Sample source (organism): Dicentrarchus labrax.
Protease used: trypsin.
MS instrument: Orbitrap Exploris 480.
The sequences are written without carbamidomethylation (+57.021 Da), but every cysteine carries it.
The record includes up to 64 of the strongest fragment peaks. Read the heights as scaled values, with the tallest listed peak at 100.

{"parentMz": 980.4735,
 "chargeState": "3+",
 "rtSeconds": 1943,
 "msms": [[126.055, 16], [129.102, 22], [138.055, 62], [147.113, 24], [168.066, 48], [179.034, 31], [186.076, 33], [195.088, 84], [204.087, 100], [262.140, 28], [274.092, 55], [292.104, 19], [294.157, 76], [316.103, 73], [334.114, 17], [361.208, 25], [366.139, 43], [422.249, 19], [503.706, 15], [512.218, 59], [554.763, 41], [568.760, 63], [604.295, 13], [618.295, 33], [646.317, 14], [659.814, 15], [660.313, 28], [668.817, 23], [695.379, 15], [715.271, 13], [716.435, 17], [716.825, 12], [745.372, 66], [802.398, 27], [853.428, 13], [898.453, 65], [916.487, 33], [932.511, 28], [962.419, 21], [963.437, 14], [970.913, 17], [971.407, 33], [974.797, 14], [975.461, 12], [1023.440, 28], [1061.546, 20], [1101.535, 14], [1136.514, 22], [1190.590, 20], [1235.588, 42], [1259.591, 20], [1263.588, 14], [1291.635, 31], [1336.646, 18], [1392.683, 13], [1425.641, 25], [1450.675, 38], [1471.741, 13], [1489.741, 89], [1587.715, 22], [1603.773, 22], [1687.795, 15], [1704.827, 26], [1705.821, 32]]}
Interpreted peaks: [(147.113, "y1"), (262.140, "y2"), (361.208, "y3"), (716.435, "y7"), (932.511, "y9"), (1061.546, "y10"), (1190.590, "y11"), (1291.635, "y12"), (646.317, "y12^2"), (1392.683, "y13"), (1489.741, "y14"), (745.372, "y14^2"), (1603.773, "y15"), (802.398, "y15^2"), (1704.827, "y16"), (1259.591, "y23^2"), (195.088, "b2"), (294.157, "b3"), (422.249, "b4"), (1023.440, "b9"), (512.218, "b9^2"), (1136.514, "b10"), (568.760, "b10^2"), (1235.588, "b11"), (618.295, "b11^2"), (1336.646, "b12"), (668.817, "b12^2"), (1450.675, "b13"), (129.102, "y1-H2O"), (1471.741, "y14-H2O"), (1687.795, "y16-NH3"), (503.706, "b9-NH3^2"), (659.814, "b12-H2O^2"), (660.313, "b12-NH3^2"), (974.797, "prec-NH3^3"), (715.271, "internal PDDCNL"), (1705.821, "y16 iso1")]
Candidates:
  GHVKPDDCNLVTNPTTEESEGKAVVDK: likely
Observed mass: 2938.399 Da